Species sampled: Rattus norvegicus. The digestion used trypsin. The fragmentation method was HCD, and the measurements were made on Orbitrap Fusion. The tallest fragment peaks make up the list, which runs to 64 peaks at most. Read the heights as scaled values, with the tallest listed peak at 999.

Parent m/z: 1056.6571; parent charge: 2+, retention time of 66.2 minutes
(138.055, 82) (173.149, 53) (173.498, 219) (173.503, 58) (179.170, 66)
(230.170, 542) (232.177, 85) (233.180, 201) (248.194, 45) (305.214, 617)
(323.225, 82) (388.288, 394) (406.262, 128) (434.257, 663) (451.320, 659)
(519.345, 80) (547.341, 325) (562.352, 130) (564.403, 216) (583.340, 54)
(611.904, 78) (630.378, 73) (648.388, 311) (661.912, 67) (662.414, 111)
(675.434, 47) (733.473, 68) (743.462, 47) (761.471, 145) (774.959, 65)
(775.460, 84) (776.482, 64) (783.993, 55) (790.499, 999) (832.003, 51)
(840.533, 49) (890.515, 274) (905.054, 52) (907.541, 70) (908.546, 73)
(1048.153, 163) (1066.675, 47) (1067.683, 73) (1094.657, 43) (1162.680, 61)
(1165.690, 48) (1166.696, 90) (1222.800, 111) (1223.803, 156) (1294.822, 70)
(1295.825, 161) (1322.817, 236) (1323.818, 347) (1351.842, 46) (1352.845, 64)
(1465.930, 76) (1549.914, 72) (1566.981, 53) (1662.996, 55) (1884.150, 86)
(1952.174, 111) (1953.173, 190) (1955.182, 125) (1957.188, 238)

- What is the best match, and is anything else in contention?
  [+304.2071]-ELTLEK[+304.2071]PELK[+304.2071] (99%)

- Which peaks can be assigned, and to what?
  790.50 y4, 434.26 b1, 451.32 y1, 305.21 tag ion, 1323.82 b6 isotope, 547.34 b2, 648.39 b3, 890.52 b5, 1322.82 b6, 564.40 y2, 1048.15 precursor-NH3^2+, 1223.80 y5 isotope, 761.47 b4, 562.35 int. EK[+304.2071], 406.26 a1, 1222.80 y5, 775.46 b8^2+ isotope, 519.35 a2, 611.90 y5^2+, 630.38 b3-H2O, 1294.82 a6, 733.47 a4, 661.91 b6^2+, 774.96 b8^2+, 1352.85 y6 isotope, 776.48 int. TLEK[+304.2071], 743.46 b4-H2O, 675.43 y3-H2O, 1351.84 y6

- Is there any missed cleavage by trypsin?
  No, none.

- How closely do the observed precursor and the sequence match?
  The theoretical m/z is 1056.6584, which gives an error of -1.3 ppm.